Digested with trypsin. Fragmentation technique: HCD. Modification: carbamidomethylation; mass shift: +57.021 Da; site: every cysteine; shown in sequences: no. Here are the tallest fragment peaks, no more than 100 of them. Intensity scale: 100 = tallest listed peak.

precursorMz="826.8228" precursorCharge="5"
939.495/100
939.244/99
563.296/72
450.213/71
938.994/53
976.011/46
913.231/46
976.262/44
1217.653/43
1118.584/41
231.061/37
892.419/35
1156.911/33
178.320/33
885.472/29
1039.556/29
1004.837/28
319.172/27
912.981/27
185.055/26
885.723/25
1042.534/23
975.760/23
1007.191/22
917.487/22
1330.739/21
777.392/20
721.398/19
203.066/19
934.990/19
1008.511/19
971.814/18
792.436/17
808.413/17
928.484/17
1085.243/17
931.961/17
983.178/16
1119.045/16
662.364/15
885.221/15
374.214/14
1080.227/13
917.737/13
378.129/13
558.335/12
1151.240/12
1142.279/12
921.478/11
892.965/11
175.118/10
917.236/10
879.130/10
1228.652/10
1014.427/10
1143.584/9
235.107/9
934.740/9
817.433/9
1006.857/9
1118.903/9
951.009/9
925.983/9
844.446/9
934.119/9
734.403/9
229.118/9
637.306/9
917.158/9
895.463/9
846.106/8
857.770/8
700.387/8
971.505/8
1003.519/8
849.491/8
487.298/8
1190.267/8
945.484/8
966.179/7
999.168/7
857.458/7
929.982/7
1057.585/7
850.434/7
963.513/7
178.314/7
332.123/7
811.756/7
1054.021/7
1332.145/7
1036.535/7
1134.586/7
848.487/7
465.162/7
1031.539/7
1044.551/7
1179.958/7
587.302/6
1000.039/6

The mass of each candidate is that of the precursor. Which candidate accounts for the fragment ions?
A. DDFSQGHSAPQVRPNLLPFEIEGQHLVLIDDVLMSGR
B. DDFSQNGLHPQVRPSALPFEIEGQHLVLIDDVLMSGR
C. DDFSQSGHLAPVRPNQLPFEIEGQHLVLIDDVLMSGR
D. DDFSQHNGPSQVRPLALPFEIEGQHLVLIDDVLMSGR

B.

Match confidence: confident
Annotated peaks:
939.495 → y17-17^2
563.296 → y5
450.213 → y4
938.994 → y17-18^2
1217.653 → y11
1118.584 → y10
231.061 → b2
892.419 → y8
1156.911 → b31^3
1039.556 → y28^3
1004.837 → b27^3
319.172 → y3
1042.534 → b28^3
1330.739 → y12
777.392 → y7
203.066 → a2
971.814 → b26^3
1085.243 → y29^3
931.961 → b17^2
662.364 → y6
1080.227 → b29^3
378.129 → b3
175.118 → y1
1014.427 → b9
235.107 → internal FS
934.119 → b25^3
734.403 → y13^2
229.118 → internal ID
1003.519 → y18-18^2
1054.021 → b19^2
1332.145 → b24^2
1134.586 → y20^2
465.162 → b4
1179.958 → y32^3